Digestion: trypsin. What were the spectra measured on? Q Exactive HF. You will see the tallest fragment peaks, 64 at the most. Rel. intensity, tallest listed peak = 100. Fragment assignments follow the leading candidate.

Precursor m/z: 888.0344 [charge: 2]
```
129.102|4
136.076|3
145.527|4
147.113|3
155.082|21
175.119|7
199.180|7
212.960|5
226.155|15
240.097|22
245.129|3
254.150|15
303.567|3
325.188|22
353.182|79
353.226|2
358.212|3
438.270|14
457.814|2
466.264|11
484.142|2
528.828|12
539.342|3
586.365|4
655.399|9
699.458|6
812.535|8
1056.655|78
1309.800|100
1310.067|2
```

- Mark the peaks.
  175.119 y1; 586.365 y5; 699.458 y6; 812.535 y7; 1056.655 y9; 528.828 y9²⁺; 1309.800 y12; 655.399 y12²⁺; 240.097 b2; 353.182 b3; 466.264 b4; 325.188 a3; 438.270 a4; 155.082 PG internal; 245.129 PF internal; 254.150 PGV internal; 358.212 PFL internal

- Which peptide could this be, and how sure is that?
  (pyro)-QQLIPGVPFLLQALVR
Certainty: near certain

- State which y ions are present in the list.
  y1, y5, y6, y7, y9 and y12.

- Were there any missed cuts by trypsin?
  It has none.

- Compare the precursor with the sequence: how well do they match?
  By calculation the m/z is 888.0325, which means an error of +2.1 ppm.